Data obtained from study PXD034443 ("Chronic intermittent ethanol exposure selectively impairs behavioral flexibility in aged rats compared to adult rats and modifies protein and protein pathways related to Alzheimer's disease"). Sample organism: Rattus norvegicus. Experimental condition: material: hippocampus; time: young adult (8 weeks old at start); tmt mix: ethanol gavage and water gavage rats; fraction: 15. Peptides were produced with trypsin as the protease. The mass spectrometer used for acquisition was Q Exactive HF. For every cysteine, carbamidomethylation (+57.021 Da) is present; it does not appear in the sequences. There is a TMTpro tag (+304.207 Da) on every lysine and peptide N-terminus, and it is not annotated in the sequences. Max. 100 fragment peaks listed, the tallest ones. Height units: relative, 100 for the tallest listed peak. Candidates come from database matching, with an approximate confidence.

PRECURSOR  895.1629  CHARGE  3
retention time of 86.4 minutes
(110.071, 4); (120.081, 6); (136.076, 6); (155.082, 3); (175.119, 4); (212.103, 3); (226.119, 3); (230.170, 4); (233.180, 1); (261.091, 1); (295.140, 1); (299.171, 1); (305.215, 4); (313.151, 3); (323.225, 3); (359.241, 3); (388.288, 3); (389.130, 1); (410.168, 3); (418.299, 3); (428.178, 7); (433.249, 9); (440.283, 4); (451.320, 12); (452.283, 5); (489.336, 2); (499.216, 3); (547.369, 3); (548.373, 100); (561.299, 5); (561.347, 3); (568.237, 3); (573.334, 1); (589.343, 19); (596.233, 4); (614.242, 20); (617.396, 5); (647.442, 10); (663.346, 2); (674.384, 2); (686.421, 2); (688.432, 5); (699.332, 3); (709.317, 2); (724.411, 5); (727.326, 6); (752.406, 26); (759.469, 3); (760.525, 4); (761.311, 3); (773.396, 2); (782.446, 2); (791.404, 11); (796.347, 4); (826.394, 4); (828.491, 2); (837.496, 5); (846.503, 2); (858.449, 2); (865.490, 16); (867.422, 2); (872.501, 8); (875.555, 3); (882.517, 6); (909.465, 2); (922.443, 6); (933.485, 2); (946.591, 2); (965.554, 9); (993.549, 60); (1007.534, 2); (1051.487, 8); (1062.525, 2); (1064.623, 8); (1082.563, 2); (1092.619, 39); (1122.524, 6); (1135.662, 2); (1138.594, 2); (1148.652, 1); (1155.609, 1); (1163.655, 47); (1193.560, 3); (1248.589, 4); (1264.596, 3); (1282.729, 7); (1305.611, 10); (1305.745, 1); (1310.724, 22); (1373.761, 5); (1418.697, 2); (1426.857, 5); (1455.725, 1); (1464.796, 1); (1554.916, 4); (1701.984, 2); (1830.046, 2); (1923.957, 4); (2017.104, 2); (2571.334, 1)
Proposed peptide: FHYLQVAFPGASDADLVPK (confidence 99%)
Mods: only the fixed ones
Calculated mass: 2682.4667 Da
Mass error: +0.1 ppm
Measured neutral mass: 2682.467 Da
Identified fragments: Imm-H = 110.07 | Imm-F = 120.08 | Imm-Y = 136.08 | int. PG = 155.08 | int. PGA = 226.12 | int. QVA = 299.17 | intact tag = 305.22 | int. PGAS = 313.15 | int. SDAD = 389.13 | int. PGASD = 428.18 | b4^2+ = 433.25 | y1 = 451.32 | b1 = 452.28 | int. PGASDA = 499.22 | y2 = 548.37 | a2 = 561.35 | b2 = 589.34 | y3 = 647.44 | a3 = 724.41 | b3 = 752.41 | y4 = 760.53 | a4 = 837.50 | b4 = 865.49 | y5 = 875.56 | y6 = 946.59 | a5 = 965.55 | b5 = 993.55 | a6 = 1064.62 | b6 = 1092.62 | a7 = 1135.66 | y8 = 1148.65 | b7 = 1163.66 | a8 = 1282.73 | b8 = 1310.72 | y11 = 1373.76 | b10 = 1464.80 | b15 = 1923.96